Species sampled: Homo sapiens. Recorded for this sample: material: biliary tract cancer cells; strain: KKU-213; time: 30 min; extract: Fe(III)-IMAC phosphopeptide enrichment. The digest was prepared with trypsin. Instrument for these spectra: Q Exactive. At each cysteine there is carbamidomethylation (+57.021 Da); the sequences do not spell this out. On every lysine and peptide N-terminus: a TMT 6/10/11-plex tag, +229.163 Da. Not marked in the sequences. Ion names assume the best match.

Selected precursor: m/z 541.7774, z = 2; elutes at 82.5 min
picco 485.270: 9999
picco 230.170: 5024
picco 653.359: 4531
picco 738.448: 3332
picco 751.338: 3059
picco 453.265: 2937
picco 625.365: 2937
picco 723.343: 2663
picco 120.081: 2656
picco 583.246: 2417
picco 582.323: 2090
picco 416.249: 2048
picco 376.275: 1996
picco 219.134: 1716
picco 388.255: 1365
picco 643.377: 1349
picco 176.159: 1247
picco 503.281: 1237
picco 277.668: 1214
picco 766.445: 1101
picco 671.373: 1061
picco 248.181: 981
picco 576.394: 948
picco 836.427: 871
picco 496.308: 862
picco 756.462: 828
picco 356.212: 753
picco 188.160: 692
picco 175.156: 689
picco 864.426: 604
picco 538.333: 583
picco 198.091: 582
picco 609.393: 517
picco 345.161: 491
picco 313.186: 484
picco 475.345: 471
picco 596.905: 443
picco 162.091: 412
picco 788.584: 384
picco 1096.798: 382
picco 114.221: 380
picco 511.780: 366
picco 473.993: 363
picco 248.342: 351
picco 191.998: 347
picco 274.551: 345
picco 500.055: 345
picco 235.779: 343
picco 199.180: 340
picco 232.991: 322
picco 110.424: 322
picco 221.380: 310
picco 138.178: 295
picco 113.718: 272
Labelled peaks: 219.134 y2; 230.170 tag ion; 388.255 a1; 416.249 b1; 485.270 b2-H3PO4; 582.323 b3-H3PO4; 583.246 b2; 653.359 b4-H3PO4; 723.343 a4; 751.338 b4; 766.445 b5-H3PO4; 836.427 a5; 864.426 b5
Best candidate: WS[+79.9663]PAIIS - almost certain
Mods: phosphorylation on S2 | Precursor mass error: -0.9 ppm | Explained intensity: 52% | Bonds covered: 4 of 6 | Protein match: Cyclin-Y (CCNY, Q8ND76) | Location: 335-341 | Precursor neutral mass: 1081.540 Da